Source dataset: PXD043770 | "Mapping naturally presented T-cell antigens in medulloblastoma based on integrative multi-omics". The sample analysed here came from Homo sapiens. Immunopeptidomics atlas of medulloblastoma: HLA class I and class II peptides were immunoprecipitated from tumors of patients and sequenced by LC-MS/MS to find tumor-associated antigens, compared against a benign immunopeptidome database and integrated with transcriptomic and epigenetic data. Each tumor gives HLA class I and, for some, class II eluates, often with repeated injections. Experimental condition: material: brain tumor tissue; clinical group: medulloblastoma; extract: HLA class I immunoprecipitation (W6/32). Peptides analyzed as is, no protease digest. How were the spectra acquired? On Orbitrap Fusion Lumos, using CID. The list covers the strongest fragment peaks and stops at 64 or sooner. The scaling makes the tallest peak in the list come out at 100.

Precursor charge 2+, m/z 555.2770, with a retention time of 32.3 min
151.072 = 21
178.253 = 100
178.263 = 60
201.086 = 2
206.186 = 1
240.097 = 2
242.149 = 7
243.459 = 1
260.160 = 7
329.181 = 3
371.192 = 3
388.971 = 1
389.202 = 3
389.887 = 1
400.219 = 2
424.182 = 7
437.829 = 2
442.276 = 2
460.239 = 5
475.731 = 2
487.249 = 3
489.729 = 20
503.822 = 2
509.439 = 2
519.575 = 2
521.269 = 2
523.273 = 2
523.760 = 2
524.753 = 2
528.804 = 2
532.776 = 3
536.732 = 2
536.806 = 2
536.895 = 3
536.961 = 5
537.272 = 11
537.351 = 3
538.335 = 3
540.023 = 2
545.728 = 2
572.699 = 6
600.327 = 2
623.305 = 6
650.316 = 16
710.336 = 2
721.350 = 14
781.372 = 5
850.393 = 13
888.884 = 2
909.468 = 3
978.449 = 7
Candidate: AEKASYAEQL
Certainty: 0.99
Modifications: none
Elemental formula: C48H76N12O18
Calculated mass: 1108.5401 Da
Mass error: -0.5 ppm
Backbone bonds with an ion: 8 of 9
Protein's organism: Homo sapiens
Observed mass: 1108.539 Da
Ion assignments: 201.086 -> b2, 242.149 -> y2-H2O, 260.160 -> y2, 329.181 -> b3, 371.192 -> y3-H2O, 389.202 -> y3, 400.219 -> b4, 460.239 -> y4, 487.249 -> b5, 489.729 -> b9^2, 623.305 -> y5, 650.316 -> b6, 710.336 -> y6, 721.350 -> b7, 781.372 -> y7, 850.393 -> b8, 909.468 -> y8, 978.449 -> b9